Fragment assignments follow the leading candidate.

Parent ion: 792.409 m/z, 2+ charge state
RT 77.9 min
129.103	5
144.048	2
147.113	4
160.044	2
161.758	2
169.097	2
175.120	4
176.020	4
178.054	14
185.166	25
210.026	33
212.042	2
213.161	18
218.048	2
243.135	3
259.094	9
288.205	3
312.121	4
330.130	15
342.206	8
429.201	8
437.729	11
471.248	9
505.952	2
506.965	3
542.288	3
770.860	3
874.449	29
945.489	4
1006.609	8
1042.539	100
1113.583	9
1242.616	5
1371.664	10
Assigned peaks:
internal AP	169.10
y1	175.12
a2	185.17
b2	213.16
internal IE	243.14
internal EE	259.09
y2	288.21
internal EEA-18	312.12
internal EEA	330.13
b3	342.21
y8^2	437.73
b4	471.25
b5	542.29
y8	874.45
y9	945.49
y10	1042.54
y11	1113.58
y12	1242.62
y13	1371.66
Candidate sequences:
#1 VIEEAPAPGMTAELR - confident, 99%
Mods: none | Formula: C68H114N18O23S | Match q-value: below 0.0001 | Observed mass: 1582.803 Da | Order not shown by the fragments: V1-I2, P8-E13

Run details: The proteins were cleaved with trypsin. The instrument was Q Exactive.